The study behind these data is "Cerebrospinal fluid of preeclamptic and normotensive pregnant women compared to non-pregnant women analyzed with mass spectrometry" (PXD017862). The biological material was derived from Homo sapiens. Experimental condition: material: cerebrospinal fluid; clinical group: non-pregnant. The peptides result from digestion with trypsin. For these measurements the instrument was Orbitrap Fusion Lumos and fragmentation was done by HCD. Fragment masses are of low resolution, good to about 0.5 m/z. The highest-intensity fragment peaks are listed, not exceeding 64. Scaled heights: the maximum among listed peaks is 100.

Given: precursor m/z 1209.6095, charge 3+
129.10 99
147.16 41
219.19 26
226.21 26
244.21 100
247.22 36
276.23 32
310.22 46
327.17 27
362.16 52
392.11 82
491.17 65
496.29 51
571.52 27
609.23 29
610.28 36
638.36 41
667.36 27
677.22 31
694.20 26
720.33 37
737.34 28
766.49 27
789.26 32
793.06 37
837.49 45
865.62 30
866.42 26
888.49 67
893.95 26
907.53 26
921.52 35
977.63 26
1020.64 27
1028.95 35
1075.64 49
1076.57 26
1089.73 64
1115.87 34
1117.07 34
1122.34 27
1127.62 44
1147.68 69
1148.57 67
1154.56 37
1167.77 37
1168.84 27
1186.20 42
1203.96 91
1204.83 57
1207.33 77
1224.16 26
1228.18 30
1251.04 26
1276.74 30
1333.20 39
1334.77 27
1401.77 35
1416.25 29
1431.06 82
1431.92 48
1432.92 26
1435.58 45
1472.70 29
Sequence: VFDEFKPLVEEPQNLIKQNCELFEQLGEYK (99%)
Modifications: none
Calculated monoisotopic mass: 3625.8014 Da
Matched intensity: 37%
Cleavages seen: 15 of 29
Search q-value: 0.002
Species: Homo sapiens
Order taken from the database: V1-F2, P7-V9, P12-L15, I16-Q18, N19-E21, L22-E24, G27-E28
Peak labels: y1 = 147.16; y2 = 310.22; y4 = 496.29; y5 = 609.23; y6 = 737.34; y12 = 1472.70; y15++ = 921.52; y19++ = 1147.68; y21++ = 1276.74; y28+++ = 1127.62; b2 = 247.22; b3 = 362.16; b4 = 491.17; b5 = 638.36; b6 = 766.49; b9 = 1075.64; b11++ = 667.36; b15++ = 893.95; b21++ = 1251.04; y1-H2O = 129.10; a2 = 219.19; p-H2O+++ = 1203.96; b9 M+1 = 1076.57